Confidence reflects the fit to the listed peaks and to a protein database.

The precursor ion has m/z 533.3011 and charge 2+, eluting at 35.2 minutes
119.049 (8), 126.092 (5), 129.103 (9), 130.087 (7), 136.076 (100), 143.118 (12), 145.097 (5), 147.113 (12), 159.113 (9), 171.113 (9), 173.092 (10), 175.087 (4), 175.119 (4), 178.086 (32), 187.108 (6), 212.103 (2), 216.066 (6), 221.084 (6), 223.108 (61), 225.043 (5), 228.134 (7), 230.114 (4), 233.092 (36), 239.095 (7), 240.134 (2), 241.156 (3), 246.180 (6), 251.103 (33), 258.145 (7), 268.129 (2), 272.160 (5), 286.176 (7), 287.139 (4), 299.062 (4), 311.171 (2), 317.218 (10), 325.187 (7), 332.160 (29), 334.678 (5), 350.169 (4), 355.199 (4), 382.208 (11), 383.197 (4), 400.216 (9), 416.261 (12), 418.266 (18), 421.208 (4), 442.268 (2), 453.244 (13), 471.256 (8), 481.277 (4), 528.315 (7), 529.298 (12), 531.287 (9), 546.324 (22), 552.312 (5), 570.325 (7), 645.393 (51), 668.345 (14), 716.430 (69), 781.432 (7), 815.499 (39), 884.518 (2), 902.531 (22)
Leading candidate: YSVAVQTAVK (very high)
Mods: none; Theoretical neutral mass: 1064.5866 Da; Mass error: +1.0 ppm; Matched intensity: 75%; Protein match: Phytanoyl-CoA hydroxylase-interacting protein (PHYHIP, Q92561); Position in protein: 84-93; Neutral mass: 1064.588 Da
Identified fragments:
119.049 8 ?
126.092 5 ?
129.103 9 y1-H2O
130.087 7 y1-NH3
136.076 100 immonium Y
143.118 12 VA-CO internal
145.097 5 TA-CO internal
147.113 12 y1
159.113 9 SV-CO internal
171.113 9 VA internal
173.092 10 TA internal
175.087 4 ?
175.119 4 ?
178.086 32 ?
187.108 6 SV internal
212.103 2 QT-H2O internal
216.066 6 ?
221.084 6 ?
223.108 61 a2
225.043 5 ?
228.134 7 VQ internal
230.114 4 QT internal
233.092 36 b2-H2O
239.095 7 ?
240.134 2 SVA-H2O internal
241.156 3 ?
246.180 6 y2
251.103 33 b2
258.145 7 SVA internal
268.129 2 ?
272.160 5 TAV internal
286.176 7 ?
287.139 4 ?
299.062 4 ?
311.171 2 ?
317.218 10 y3
325.187 7 ?
332.160 29 b3-H2O
334.678 5 ?
350.169 4 b3
355.199 4 ?
382.208 11 ?
383.197 4 ?
400.216 9 AVQT internal
416.261 12 ?
418.266 18 y4
421.208 4 b4
442.268 2 ?
453.244 13 ?
471.256 8 ?
481.277 4 ?
528.315 7 y5-H2O
529.298 12 y5-NH3
531.287 9 ?
546.324 22 y5
552.312 5 ?
570.325 7 ?
645.393 51 y6
668.345 14 ?
716.430 69 y7
781.432 7 ?
815.499 39 y8
884.518 2 y9-H2O
902.531 22 y9

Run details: Species of origin: Homo sapiens. Fragmentation was done with HCD.